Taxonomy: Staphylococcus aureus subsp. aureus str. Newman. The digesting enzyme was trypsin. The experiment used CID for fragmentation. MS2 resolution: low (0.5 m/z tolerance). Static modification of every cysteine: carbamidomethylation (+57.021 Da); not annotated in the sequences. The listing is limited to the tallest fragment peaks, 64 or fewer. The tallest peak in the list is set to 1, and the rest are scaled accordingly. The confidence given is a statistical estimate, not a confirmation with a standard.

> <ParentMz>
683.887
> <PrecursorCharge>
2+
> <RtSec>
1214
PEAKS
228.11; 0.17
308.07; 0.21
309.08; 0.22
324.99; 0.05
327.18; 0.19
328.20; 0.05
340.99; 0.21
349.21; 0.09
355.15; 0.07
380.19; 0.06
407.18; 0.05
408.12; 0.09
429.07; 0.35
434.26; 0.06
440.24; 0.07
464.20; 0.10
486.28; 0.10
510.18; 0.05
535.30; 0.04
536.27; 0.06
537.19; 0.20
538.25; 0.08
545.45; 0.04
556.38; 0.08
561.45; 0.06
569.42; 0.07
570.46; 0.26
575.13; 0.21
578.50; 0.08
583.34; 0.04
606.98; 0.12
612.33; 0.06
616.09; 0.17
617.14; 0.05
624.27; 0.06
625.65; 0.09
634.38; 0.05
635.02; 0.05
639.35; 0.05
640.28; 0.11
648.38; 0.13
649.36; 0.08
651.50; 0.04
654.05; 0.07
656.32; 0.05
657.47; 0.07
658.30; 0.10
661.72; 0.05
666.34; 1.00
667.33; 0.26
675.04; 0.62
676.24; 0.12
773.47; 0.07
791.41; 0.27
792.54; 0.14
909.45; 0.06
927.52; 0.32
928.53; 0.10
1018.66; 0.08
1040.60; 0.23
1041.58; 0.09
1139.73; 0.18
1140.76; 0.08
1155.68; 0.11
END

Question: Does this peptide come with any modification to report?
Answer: Yes, the peptide carries a heavy SILAC label on K5 and a heavy SILAC label on K12.

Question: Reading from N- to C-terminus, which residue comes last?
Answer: Lysine, written K.

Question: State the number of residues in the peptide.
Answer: 12 residues.

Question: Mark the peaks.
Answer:
349.21  y3 +HGK[+8.0142]
791.41  y7
927.52  y8 +K[+8.0142]
464.20  y8^2+
1040.60  y9 +I
1139.73  y10 +V
570.46  y10^2+
634.38  y11^2+ +Q
228.11  b2 +VQ
327.18  b3 +V
440.24  b4 +I
792.54  b7 +K[+8.0142]DT
1018.66  b9 +PE
1155.68  b10 +H
578.50  b10^2+
606.98  b11^2+ +G
658.30  y6-H2O
773.47  y7-H2O
909.45  y8-H2O
675.04  parent-H2O^2+
928.53  y8 isotope
1041.58  y9 isotope
1140.76  y10 isotope

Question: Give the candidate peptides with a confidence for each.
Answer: VQVIK[+8.0142]DTPEHGK[+8.0142] 0.99